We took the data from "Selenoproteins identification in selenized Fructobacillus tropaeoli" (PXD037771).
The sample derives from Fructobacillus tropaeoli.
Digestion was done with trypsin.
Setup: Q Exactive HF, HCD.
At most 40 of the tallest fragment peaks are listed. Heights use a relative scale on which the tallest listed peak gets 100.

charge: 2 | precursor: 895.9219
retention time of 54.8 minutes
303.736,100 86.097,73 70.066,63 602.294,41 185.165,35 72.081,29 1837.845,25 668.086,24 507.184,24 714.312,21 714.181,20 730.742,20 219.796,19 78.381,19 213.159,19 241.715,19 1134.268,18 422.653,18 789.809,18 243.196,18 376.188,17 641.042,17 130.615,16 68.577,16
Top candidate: VIPDFM(ox)IQGGDPEGSGR (60%); alternatively something else (40%)
Neutral mass: 1789.829 Da
Identified fragments:
70.07 immonium P
72.08 immonium V
86.10 immonium L/I
185.17 a2+
213.16 b2+
376.19 y4+
602.29 y6+